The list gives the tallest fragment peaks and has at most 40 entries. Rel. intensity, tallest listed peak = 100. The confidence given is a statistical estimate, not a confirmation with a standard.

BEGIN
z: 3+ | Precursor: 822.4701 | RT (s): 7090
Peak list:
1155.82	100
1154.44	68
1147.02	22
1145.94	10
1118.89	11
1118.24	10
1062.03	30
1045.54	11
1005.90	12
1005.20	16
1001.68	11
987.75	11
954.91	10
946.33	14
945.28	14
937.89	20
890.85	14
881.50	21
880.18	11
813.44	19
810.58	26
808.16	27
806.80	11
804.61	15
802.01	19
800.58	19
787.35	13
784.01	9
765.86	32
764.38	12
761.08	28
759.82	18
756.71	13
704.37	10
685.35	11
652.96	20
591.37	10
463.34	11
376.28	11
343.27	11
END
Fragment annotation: b1 = 343.27, y1 = 376.28, y2 = 463.34, y3 = 591.37, y7²⁺ = 652.96, b4 = 685.35, y4 = 704.37, b9²⁺ = 759.82, y9²⁺ = 761.08, y5-H2O = 800.58, b11²⁺ = 881.50, y11²⁺ = 890.85, b12²⁺ = 937.89, y12²⁺ = 954.91, y13²⁺ = 1005.90, b14²⁺ = 1045.54, y14²⁺ = 1062.03
Candidate: [+229.1629]-LLTQMESEK[+229.1629]ENLQSK[+229.1629]
Match probability: 99%
Modified residues: a TMT 6/10/11-plex tag on the N-terminus, a TMT 6/10/11-plex tag on K9 and a TMT 6/10/11-plex tag on K15; Formula: C98[13C]12H188N23[15N]3O34S; Calculated mass: 2464.3816 Da; Backbone bonds with an ion: 11 of 14; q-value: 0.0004

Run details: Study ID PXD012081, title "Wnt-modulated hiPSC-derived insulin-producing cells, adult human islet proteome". Derived from Homo sapiens. The sample: run type: fraction series; material: hiPSC-derived pancreatic endocrine cells and adult pancreatic islets (mixed in TMT pool); extract: basic pH reversed-phase peptide fraction. Enzyme used for proteolysis: trypsin. Tandem mass spectra were obtained on Orbitrap Fusion by means of CID fragmentation. Fragment m/z values are accurate only to about 0.5.